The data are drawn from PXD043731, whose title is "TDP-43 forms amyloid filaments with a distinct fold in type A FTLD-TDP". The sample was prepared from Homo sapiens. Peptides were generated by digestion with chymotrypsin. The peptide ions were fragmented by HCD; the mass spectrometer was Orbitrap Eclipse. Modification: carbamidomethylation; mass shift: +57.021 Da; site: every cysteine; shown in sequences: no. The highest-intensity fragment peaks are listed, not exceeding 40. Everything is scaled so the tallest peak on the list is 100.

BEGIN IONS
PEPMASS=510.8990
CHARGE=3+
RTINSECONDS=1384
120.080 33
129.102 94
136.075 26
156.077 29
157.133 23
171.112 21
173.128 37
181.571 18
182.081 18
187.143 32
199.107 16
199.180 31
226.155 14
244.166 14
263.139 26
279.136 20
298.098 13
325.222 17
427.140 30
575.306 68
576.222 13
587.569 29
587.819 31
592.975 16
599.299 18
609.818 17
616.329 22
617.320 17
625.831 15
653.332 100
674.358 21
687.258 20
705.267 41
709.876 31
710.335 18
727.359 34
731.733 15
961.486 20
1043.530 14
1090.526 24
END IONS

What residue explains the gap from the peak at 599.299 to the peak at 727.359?
The separation is 128.060, consistent with glutamine (Q) at residue mass 128.059.

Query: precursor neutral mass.
1529.675 Da = 3 × (m/z − 1.00728).

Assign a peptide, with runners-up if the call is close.
KPVCNQVECHPY
Est. probability: 0.99

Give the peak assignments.
y1 = 182.081 | y2 = 279.136 | y4 = 576.222 | y5 = 705.267 | b2 = 226.155 | b3 = 325.222 | b5 = 599.299 | b6 = 727.359 | y5-18 = 687.258 | b6-17 = 710.335 | int. ECH = 427.140 | imm Y = 136.075

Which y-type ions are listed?
y1, y2, y4 and y5.

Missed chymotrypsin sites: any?
Count: 0.

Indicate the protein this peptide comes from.
Aldo-keto reductase family 1 member C1 (AKR1C1, Q04828), residues 185 to 196 (other genes whose proteins hold it: 3).